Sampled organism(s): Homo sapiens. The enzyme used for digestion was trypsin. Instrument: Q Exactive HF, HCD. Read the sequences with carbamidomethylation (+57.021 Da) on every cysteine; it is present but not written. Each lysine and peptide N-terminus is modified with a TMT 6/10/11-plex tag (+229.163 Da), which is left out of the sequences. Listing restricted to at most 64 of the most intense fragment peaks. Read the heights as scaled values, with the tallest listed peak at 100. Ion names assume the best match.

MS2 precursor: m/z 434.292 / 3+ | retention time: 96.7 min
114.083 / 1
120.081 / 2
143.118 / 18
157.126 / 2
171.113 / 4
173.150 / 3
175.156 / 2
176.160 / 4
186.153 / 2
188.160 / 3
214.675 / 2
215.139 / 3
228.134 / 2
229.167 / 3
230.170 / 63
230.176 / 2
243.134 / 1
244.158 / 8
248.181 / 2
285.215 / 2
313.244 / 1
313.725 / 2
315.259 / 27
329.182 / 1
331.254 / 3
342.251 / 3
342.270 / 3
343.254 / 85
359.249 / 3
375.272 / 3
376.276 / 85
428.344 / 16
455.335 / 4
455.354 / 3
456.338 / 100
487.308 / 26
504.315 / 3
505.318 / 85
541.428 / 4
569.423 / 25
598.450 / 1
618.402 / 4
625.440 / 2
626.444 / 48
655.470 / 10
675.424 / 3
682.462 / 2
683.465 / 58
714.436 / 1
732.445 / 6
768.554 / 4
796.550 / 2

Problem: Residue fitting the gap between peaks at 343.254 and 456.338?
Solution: It works out to 113.084, which fits leucine or isoleucine (L/I) (residue mass 113.084).

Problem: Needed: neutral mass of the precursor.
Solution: 1299.854 Da; that is (m/z − 1.00728) times 3.

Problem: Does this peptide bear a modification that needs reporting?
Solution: The answer is no.

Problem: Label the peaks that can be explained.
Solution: y1 +K at 376.276; y2 +E at 505.318; y3 +L at 618.402; y4 +G at 675.424; y5 +G at 732.445; b1 +L at 343.254; b2 +I at 456.338; b3 +L at 569.423; b4 +G at 626.444; b5 +G at 683.465; b6 +L at 796.550; y1-NH3 at 359.249; y2-H2O at 487.308; y2-H2O^2 at 244.158; y5-H2O at 714.436; a1 at 315.259; a2 at 428.344; a3 at 541.428; a4 at 598.450; a5 at 655.470; a6 at 768.554; int LG-CO at 143.118; int LG at 171.113; int LE-CO at 215.139; int LGG at 228.134; int LE at 243.134; whole tag at 230.170

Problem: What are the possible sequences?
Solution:
1. LILGGLEK: 99%

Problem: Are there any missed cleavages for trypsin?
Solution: It has none.

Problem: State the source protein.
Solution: Microsomal triglyceride transfer protein large subunit (MTTP, P55157), residues 456 to 463.